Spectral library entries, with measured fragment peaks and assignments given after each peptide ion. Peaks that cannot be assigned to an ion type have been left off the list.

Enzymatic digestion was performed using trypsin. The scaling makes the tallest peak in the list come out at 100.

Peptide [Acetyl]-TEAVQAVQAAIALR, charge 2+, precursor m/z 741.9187
143.118 <5> "internal AV-CO"
144.065 <6> "b1+"
158.092 <5> "y1-NH3+"
171.112 <7> "internal AV"
175.119 <31> "y1+"
200.103 <7> "internal QA"
201.087 <5> "internal EA"
228.134 <11> "internal VQ"
255.097 <73> "b2-H2O+"
273.107 <45> "b2+"
288.203 <7> "y2+"
299.171 <13> "internal AVQ"
316.150 <9> "a3+"
326.134 <5> "b3-H2O+"
342.215 <5> "y3-NH3+"
344.145 <100> "b3+"
359.240 <19> "y3+"
370.210 <5> "internal AVQA"
443.213 <35> "b4+"
472.322 <10> "y4+"
543.359 <10> "y5+"
614.395 <12> "y6+"
642.311 <13> "b6+"
841.528 <36> "y8+"
912.558 <38> "y9+"
1023.597 <9> "y10-NH3+"
1040.620 <55> "y10+"
1139.686 <13> "y11+"
Probability correct: 99%

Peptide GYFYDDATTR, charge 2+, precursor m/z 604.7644
120.081 <100> "Imm-F"
136.076 <64> "Imm-Y"
158.092 <5> "y1-NH3+"
175.119 <19> "y1+"
193.097 <55> "a2+"
221.092 <15> "b2+"
276.167 <3> "y2+"
283.144 <20> "internal YF-CO"
311.139 <2> "internal YF"
368.160 <3> "b3+"
377.215 <2> "y3+"
448.251 <23> "y4+"
563.279 <19> "y5+"
678.304 <32> "y6+"
841.368 <32> "y7+"
988.441 <16> "y8+"
Probability correct: 99%

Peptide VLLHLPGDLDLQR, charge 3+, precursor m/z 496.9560
127.086 <4> "internal PG-CO"
155.082 <4> "internal PG"
158.093 <8> "y1-NH3+"
175.119 <50> "y1+"
185.165 <52> "a2+"
201.123 <27> "internal DL-CO"
213.159 <17> "b2+"
223.155 <37> "internal LH-CO"
229.118 <12> "internal DL"
242.151 <5> "internal LQ"
251.150 <100> "internal LH"
270.107 <12> "internal PGD"
286.150 <16> "y2-NH3+"
303.178 <30> "y2+"
364.234 <99> "internal LLH"
399.237 <5> "y3-NH3+"
416.261 <86> "y3+"
435.307 <17> "a4+"
457.242 <7> "y8++"
463.302 <41> "b4+"
477.319 <13> "internal LLHL"
531.288 <100> "y4+"
548.392 <12> "a5+"
576.386 <37> "b5+"
644.370 <29> "y5+"
759.399 <10> "y6+"
816.419 <19> "y7+"
845.487 <16> "b8+"
895.464 <10> "y8-H2O+"
896.453 <10> "y8-NH3+"
913.472 <79> "y8+"
1026.551 <16> "y9+"
Probability correct: 99%

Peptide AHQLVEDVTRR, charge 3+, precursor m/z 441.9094
158.092 <7> "y1-NH3+"
175.119 <73> "y1+"
181.108 <41> "a2+"
209.103 <100> "b2+"
214.155 <20> "internal QL-CO"
229.119 <4> "internal VE"
242.150 <11> "internal QL"
266.171 <69> "y4++"
319.152 <5> "b3-H2O+"
323.685 <17> "y5++"
337.162 <18> "b3+"
388.207 <6> "y6++"
415.244 <13> "y3-NH3+"
418.231 <30> "y10+++"
432.271 <5> "y3+"
437.741 <19> "y7++"
450.247 <6> "b4+"
494.283 <48> "y8++"
514.313 <9> "y4-NH3+"
531.337 <7> "y4+"
549.801 <61> "y9-NH3++"
558.312 <56> "y9++"
629.339 <9> "y5-NH3+"
758.378 <15> "y6-NH3+"
857.454 <7> "y7-NH3+"
Probability correct: 99%

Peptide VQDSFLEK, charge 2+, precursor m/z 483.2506
120.081 <100> "Imm-F"
129.102 <41> "y1-H2O+"
130.086 <33> "y1-NH3+"
147.113 <46> "y1+"
211.108 <27> "b2-NH3+"
228.135 <26> "b2+"
258.145 <44> "y2-H2O+"
276.155 <44> "y2+"
331.124 <9> "internal QDS"
332.125 <37> "internal DSF-H2O"
350.136 <35> "internal DSF"
389.239 <37> "y3+"
536.313 <11> "y4+"
623.335 <31> "y5+"
738.367 <66> "y6+"
849.393 <35> "y7-NH3+"
866.426 <21> "y7+"
Probability correct: 99%